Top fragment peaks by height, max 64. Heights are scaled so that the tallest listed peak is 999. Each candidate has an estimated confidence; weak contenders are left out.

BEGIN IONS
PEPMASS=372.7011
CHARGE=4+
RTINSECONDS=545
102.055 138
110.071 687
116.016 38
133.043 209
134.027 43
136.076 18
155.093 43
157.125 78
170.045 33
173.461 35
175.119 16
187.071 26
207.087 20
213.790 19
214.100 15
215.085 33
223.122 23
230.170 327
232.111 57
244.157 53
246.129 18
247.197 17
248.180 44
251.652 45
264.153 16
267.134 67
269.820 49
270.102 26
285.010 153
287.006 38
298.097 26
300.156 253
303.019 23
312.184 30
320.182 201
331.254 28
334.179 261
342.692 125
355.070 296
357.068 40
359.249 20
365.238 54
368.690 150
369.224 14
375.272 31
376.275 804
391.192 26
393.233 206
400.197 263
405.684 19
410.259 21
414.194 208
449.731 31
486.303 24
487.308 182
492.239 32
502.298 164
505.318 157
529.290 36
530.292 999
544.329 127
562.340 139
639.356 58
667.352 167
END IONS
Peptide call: [+229.1629]-YHHC[+57.0215]VGEK[+229.1629] [0.99]
Modified residues: a TMT 6/10/11-plex tag on the N-terminus, carbamidomethylation on C4 and a TMT 6/10/11-plex tag on K8
Chemical formula: C60[13C]8H104N16[15N]2O17S
Monoisotopic mass: 1486.7757 Da
Backbone bonds with an ion: 7 of 7
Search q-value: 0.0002
Peak annotations: 530.292: b2 | 376.275: y1 | 110.071: imm. H | 230.170: intact tag | 334.179: b3++ | 133.043: imm. C(cam) | 414.194: b4++ | 393.233: b1 | 487.308: y2-H2O | 667.352: b3 | 502.298: a2 | 505.318: y2 | 562.340: y3 | 102.055: imm. E | 544.329: y3-H2O | 639.356: a3 | 365.238: a1 | 244.157: y2-H2O++ | 492.239: b6++ | 270.102: int(HC[+57.0215]-CO) | 187.071: int(GE) | 298.097: int(HC[+57.0215]) | 223.122: b3+++ | 359.249: y1-NH3 | 136.076: imm. Y

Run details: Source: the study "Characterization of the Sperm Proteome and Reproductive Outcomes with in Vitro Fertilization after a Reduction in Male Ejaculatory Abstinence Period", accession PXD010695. Species of origin: Homo sapiens. Recorded for this sample: material: sperm from semen; clinical group: normal. Proteolytic enzyme: trypsin. Spectra were recorded on Orbitrap Fusion using HCD fragmentation.